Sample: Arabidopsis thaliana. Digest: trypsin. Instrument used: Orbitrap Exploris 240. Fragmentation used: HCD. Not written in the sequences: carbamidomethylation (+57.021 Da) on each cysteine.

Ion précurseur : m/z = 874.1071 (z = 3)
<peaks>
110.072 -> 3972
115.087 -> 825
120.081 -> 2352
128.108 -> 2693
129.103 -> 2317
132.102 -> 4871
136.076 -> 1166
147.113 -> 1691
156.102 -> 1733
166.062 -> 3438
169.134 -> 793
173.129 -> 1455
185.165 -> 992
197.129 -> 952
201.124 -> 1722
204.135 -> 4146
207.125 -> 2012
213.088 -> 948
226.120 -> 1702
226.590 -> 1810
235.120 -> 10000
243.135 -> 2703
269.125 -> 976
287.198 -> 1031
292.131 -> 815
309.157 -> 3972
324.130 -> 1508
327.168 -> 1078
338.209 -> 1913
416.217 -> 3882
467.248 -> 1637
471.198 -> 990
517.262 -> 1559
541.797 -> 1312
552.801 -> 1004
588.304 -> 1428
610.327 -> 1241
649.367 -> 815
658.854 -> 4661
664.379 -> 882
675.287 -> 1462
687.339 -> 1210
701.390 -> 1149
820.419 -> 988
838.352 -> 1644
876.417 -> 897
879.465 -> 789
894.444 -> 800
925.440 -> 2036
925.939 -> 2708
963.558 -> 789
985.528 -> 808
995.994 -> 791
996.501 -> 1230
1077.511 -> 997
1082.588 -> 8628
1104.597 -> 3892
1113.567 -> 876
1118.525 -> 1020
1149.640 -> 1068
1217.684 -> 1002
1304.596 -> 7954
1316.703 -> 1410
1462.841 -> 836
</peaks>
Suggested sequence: (pyro)-QLLEYGFFHADPHPGNLLATPDGK
Conf.: confident
Modifications: cyclisation to pyroglutamate on the N-terminus
Precursor mass error: +9.0 ppm
Intensity explained: 61%
Bond coverage: 16 of 23
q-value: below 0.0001
Ion assignments: int. PH = 235.12; y11 = 1082.59; b11 = 1304.60; y13 2+ = 658.85; y2 = 204.14; imm(H) = 110.07; y4 = 416.22; int. LE = 243.14; imm(F) = 120.08; y1-H2O = 129.10; int. PH-CO = 207.13; b3 = 338.21; y1 = 147.11; b4 = 467.25; y5 = 517.26; int. HAD = 324.13; y6 = 588.30; y13 = 1316.70; y11 2+ = 541.80; y12 2+ = 610.33; y19 2+ isotope = 996.50; b6 = 687.34; imm(Y) = 136.08; y7 = 701.39; b9 = 1118.53; y20 2+ = 1077.51; int. FHAD = 471.20; y16 2+ = 820.42; int. PGN = 269.13; a2 = 197.13; int. DP = 213.09; y10 = 985.53; y19 2+ = 995.99